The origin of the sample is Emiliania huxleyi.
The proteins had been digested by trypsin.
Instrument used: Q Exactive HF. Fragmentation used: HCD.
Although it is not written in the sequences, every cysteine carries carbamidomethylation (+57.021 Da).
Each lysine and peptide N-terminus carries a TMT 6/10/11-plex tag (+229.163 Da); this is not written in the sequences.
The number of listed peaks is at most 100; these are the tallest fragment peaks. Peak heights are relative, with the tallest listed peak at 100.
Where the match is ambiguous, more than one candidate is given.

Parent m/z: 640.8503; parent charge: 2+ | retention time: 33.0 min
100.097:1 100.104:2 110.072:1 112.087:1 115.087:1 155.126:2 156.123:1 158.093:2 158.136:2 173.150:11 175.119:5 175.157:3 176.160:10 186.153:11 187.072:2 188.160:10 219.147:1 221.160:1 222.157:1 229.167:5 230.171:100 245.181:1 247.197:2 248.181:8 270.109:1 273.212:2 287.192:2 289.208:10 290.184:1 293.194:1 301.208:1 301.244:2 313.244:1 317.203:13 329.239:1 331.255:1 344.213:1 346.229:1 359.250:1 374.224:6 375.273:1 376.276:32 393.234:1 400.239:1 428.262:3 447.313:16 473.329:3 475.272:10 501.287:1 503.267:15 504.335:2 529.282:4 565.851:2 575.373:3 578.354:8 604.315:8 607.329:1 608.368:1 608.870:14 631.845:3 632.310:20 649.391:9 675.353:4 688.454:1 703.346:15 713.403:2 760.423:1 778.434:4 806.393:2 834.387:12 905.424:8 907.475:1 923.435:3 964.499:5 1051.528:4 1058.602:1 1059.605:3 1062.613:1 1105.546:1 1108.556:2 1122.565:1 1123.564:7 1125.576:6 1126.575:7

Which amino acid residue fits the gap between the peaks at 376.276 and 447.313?
That is a gap of 71.037, so it matches alanine (A) (residue mass 71.037).

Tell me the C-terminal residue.
The residue is lysine (K).

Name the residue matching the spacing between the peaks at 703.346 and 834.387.
The interval measures 131.041 and matches methionine (M), residue mass 131.040.

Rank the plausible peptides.
SGEEAMAK
Conf.: 99%

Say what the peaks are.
{"y1": 376.276, "y2": 447.313, "y3": 578.354, "y4": 649.391, "y5": 778.434, "y6": 907.475, "y7": 964.499, "b1": 317.203, "b2": 374.224, "b3": 503.267, "b4": 632.310, "b5": 703.346, "b6": 834.387, "b7": 905.424, "y1-NH3": 359.250, "y5-H2O": 760.423, "a1": 289.208, "a2": 346.229, "a3": 475.272, "a4": 604.315, "a5": 675.353, "a6": 806.393, "parent-H2O 2+": 631.845, "tag ion": 230.171}

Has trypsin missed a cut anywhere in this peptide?
Missed sites: 0.

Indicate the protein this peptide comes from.
fructose-bisphosphate aldolase (EMIHUDRAFT_436550, R1E5X1), residues 365 to 372; the same sequence is also encoded elsewhere (other genes: 1).

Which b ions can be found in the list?
b1, b2, b3, b4, b5, b6 and b7.

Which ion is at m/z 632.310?
m/z 632.310 represents b4, namely the first 4 residues (SGEE), charge 1+.